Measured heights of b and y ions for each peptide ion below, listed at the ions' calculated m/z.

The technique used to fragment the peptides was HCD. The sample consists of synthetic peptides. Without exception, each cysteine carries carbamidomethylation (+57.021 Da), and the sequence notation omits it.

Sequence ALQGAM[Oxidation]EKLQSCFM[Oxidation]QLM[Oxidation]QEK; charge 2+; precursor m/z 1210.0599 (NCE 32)
185.128	21	b_2
276.155	36	y_2
313.187	43	b_3
404.214	57	y_3
551.249	100	y_4
664.333	36	y_5
717.324	36	b_7
792.392	29	y_6
939.427	29	y_7
958.503	71	b_9
1053.970	43	y_17 2+
1086.561	86	b_10
1333.558	50	y_10
1461.617	21	y_11
1574.701	36	y_12

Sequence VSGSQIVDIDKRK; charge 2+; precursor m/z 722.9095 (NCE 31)
147.113	18	y_1
187.108	17	b_2
303.214	26	y_2
431.309	70	y_3
459.220	19	b_5
546.336	12	y_4
557.833	14	y_9 2+
572.304	31	b_6
601.349	18	y_10 2+
629.859	43	y_11 2+
659.420	28	y_5
673.375	43	y_12 2+
774.447	62	y_6
873.515	100	y_7
986.599	64	y_8

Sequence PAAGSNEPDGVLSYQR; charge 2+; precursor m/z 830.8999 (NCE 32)
169.097	33	b_2
175.119	15	y_1
240.134	21	b_3
297.156	11	b_4
303.178	5	y_2
384.188	6	b_5
466.241	7	y_3
498.231	6	b_6
517.767	4	y_9 2+
553.273	17	y_4
627.273	20	b_7
666.357	20	y_5
746.855	5	y_14 2+
765.425	5	y_6
822.447	39	y_7
839.353	5	b_9
937.474	5	y_8
1034.526	100	y_9
1163.569	14	y_10
1277.612	15	y_11
1364.644	8	y_12
1421.666	16	y_13
1492.703	15	y_14
1563.740	5	y_15

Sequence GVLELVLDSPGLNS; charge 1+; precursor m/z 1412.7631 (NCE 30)
157.097	3	b_2
220.093	2	y_2
270.181	17	b_3
333.177	3	y_3
399.224	39	b_4
487.251	100	y_5
512.308	58	b_5
574.283	36	y_6
611.376	47	b_6
724.460	15	b_7
802.394	5	y_8
839.487	7	b_8
926.519	10	b_9
1080.594	2	b_11

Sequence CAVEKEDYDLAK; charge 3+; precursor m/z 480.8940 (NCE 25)
147.113	14	y_1
218.150	8	y_2
232.075	28	b_2
305.166	1	y_5 2+
331.143	11	b_3
331.234	12	y_3
359.165	3	b_6 2+
416.679	5	b_7 2+
446.261	11	y_4
460.186	4	b_4
491.248	20	y_8 2+
555.724	14	b_9 2+
555.769	30	y_9 2+
605.304	100	y_10 2+
609.324	12	y_5
612.266	3	b_10 2+
640.822	46	y_11 2+
724.351	13	y_6
832.351	2	b_7
853.394	11	y_7
981.489	5	y_8
1110.441	4	b_9

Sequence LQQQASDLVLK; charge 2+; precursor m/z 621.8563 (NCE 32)
147.113	24	y_1
242.150	100	b_2
260.197	41	y_2
359.265	17	y_3
370.208	19	b_3
437.256	1	y_8 2+
472.349	24	y_4
501.285	4	y_9 2+
565.314	3	y_10 2+
569.304	5	b_5
587.376	14	y_5
674.408	46	y_6
745.445	75	y_7
771.363	2	b_7
873.504	44	y_8
884.447	3	b_8
1001.563	83	y_9
1129.621	2	y_10

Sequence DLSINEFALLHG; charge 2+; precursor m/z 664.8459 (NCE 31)
213.098	74	y_2
229.118	78	b_2
316.150	52	b_3
326.182	36	y_3
439.266	22	y_4
510.303	19	y_5
657.372	44	y_6
786.414	23	y_7
900.457	100	y_8
1013.541	28	y_9
1100.573	43	y_10